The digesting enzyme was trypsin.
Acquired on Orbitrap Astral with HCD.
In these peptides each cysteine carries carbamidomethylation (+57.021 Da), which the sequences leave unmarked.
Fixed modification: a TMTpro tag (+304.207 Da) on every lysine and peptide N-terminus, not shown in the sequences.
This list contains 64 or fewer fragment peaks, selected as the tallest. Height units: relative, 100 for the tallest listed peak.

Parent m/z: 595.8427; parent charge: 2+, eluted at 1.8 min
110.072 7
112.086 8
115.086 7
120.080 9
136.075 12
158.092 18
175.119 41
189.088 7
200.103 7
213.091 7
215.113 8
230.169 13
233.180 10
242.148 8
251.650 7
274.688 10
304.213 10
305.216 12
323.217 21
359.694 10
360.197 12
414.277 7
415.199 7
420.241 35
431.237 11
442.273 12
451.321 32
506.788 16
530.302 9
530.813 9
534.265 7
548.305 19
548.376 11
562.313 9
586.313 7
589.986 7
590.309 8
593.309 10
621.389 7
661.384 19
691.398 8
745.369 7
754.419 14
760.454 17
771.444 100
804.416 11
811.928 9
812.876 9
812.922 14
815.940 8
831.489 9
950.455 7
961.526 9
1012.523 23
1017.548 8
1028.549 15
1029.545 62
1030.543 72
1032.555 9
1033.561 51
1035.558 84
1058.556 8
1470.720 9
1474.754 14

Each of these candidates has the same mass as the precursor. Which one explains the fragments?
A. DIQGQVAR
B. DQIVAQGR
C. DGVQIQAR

Answer: B (DQIVAQGR).

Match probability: 99%
Identified fragments: 771.444 y7 | 175.119 y1 | 420.241 b1 | 661.384 b3 | 548.305 b2 | 158.092 y1-17 | 760.454 b4 | 754.419 y7-17 | 305.216 intact tag | 360.197 y3 | 431.237 y4 | 831.489 b5 | 530.302 y5 | 112.086 R-17 immonium | 215.113 y2-17